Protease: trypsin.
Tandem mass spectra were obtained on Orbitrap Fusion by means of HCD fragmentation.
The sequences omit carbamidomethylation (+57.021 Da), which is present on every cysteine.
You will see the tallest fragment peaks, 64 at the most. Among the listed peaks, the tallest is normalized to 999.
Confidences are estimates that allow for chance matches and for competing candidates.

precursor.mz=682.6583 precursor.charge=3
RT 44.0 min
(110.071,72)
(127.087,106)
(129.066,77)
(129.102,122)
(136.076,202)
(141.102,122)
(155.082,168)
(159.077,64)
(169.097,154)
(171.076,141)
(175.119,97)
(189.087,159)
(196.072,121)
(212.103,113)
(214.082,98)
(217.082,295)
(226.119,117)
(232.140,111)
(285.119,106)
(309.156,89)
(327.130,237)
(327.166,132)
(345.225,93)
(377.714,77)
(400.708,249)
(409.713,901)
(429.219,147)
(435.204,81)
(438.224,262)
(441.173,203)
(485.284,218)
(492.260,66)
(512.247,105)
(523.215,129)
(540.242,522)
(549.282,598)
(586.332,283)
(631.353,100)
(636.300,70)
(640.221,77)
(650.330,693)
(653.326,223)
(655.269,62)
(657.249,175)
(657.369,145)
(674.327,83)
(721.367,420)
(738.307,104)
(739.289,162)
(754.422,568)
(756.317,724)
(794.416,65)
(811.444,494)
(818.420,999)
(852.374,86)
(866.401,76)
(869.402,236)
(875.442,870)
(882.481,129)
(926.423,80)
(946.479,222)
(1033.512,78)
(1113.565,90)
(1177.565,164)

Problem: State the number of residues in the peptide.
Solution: The peptide has 21 residues.

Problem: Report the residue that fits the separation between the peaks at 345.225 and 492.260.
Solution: Delta = 147.035; match: methionine (M) with oxidation (residue mass 147.035).

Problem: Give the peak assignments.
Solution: 175.119 y1 | 232.140 y2 | 345.225 y3 | 492.260 y4 | 549.282 y5 | 650.330 y6 | 721.367 y7 | 818.420 y8 | 409.713 y8 2+ | 875.442 y9 | 438.224 y9 2+ | 946.479 y10 | 1033.512 y11 | 1177.565 y13 | 217.082 b2 | 657.249 b6 | 756.317 b7 | 869.402 b8 | 926.423 b9 | 485.284 y5-CH4SO | 586.332 y6-CH4SO | 657.369 y7-CH4SO | 754.422 y8-CH4SO | 377.714 y8-CH4SO 2+ | 400.708 y8-H2O 2+ | 811.444 y9-CH4SO | 429.219 y9-H2O 2+ | 882.481 y10-CH4SO | 1113.565 y13-CH4SO | 640.221 b6-NH3 | 738.307 b7-H2O | 739.289 b7-NH3 | 852.374 b8-NH3 | 189.087 a2 | 127.087 int GP-CO | 129.066 int AG | 141.102 int PA-CO | 155.082 int GP | 159.077 int SA | 169.097 int PA | 212.103 int PN | 226.119 int AGP | 327.130 int DPN | 327.166 int GPAT | 441.173 int PNDN | 540.242 int PNDNV | 653.326 int PNDNVI

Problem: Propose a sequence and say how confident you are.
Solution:
  TDPNDNVIGSSAGPATGM[+15.9949]LGR 99%

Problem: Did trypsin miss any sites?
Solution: None present.

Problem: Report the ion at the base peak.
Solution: Assignment for m/z 818.420: y8, i.e. the last 8 residues (PATGMLGR), charge 1+.

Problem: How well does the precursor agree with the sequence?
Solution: A theoretical m/z of 682.6567 puts the error at +2.3 ppm.